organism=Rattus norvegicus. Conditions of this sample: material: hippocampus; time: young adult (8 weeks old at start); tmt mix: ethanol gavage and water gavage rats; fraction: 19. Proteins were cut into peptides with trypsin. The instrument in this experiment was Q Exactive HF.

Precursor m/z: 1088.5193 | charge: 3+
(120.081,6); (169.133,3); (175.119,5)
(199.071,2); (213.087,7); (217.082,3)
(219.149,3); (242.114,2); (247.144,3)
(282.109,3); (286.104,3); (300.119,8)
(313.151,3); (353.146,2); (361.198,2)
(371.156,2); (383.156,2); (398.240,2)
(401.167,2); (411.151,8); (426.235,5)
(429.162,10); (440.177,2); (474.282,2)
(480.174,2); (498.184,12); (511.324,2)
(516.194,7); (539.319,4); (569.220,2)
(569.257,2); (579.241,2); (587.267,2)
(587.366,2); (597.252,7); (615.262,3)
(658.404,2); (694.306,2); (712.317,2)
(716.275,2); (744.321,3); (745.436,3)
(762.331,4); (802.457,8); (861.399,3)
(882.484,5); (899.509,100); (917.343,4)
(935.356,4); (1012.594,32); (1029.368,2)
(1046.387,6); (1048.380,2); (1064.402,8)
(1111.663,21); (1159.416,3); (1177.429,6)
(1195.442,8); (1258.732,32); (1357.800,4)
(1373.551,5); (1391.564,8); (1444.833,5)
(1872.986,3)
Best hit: QASTSEESDEMPVPDSESVFVIPGSALLWR
Assignment confidence: 99%
Mods: none | Molecular formula: C142H219N35O51S | Calculated monoisotopic mass: 3262.5340 Da | Precursor mass error: +0.6 ppm | Share of listed intensity explained: 82% | Protein: Oxysterol-binding protein-related protein 1 (Osbpl1a, Q8K4M9) | Residues: 806-835 | Measured neutral mass: 3262.536 Da
Annotated peaks: 120.081 immonium F, 175.119 y1, 199.071 internal SE-H2O, 213.087 internal PD, 217.082 internal SE, 219.149 internal VF-CO, 242.114 internal PGS, 247.144 internal VF, 282.109 internal PDS-H2O, 300.119 internal PDS, 313.151 internal PGSA, 361.198 y2, 371.156 b4-NH3, 426.235 internal PGSAL, 429.162 internal PDSE, 474.282 y3, 516.194 internal PDSES, 539.319 internal PGSALL, 587.366 y4, 615.262 internal PDSESV, 658.404 y5, 716.275 b7-NH3, 745.436 y6, 802.457 y7, 882.484 y8-NH3, 899.509 y8, 917.343 b9-H2O, 935.356 b9, 1012.594 y9, 1046.387 b10-H2O, 1064.402 b10, 1111.663 y10, 1177.429 b11-H2O, 1195.442 b11, 1258.732 y11, 1357.800 y12, 1373.551 b13-H2O, 1391.564 b13, 1444.833 y13, 1872.986 y17